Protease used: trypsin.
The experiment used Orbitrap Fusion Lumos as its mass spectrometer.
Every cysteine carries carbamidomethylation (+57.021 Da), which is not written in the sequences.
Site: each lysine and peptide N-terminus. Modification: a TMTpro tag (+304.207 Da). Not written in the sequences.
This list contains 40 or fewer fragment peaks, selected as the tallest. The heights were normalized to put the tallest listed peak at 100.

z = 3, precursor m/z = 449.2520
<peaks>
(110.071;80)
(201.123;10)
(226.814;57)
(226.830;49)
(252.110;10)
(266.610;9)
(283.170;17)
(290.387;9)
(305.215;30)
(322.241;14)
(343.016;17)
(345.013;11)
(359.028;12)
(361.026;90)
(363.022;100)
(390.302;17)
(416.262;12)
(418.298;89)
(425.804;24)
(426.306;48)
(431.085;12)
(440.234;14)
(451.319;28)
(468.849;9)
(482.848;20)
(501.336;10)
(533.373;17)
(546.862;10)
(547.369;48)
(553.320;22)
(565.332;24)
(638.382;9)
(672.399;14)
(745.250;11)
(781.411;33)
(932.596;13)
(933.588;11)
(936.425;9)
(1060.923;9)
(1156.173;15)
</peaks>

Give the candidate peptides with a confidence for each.
IM[+15.9949]PMLQHR 98%

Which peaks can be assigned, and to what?
  110.071 imm(H)
  305.215 whole tag
  390.302 a1
  418.298 b1
  440.234 y3
  501.336 b2-CH4SO
  553.320 y4
  565.332 b2
  781.411 y6

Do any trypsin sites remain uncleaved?
It has none.

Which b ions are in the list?
b1 and b2.

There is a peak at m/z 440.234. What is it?
The ion observed at m/z 440.234 is y3. It represents the last 3 residues (QHR), charge 1+.